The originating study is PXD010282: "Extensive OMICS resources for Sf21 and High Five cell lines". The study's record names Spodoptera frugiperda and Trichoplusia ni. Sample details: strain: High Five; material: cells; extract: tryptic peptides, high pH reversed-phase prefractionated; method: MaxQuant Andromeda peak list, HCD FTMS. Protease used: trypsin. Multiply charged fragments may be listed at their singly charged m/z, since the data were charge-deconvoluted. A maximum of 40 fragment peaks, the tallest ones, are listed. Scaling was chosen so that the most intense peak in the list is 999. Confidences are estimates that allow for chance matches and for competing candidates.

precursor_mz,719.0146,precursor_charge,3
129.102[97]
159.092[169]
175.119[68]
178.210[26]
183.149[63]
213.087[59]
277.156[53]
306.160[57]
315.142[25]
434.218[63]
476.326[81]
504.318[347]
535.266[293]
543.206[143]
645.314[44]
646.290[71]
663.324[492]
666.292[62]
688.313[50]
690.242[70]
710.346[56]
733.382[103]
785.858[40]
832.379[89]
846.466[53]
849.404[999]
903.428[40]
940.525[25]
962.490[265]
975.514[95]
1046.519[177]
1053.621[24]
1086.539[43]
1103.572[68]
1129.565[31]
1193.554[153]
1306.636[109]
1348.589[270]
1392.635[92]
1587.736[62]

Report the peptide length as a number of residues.
Residue count: 17.

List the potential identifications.
KYLVPDTNDM(ox)IWQTQMR
Confidence: 0.99

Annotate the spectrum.
y1+ at 175.12; y2+ at 306.16; y3+ at 434.22; y4+ at 535.27; y5+ at 663.32; y6+ at 849.40; y7+ at 962.49; b4+ at 504.32; b9+ at 1046.52; b10+ at 1193.55; b11+ at 1306.64; y5-H2O+ at 645.31; y6-NH3+ at 832.38; a4+ at 476.33; int PD at 213.09; int YL at 277.16; int PDTND at 543.21; int PDTNDM(ox) at 690.24; imm W at 159.09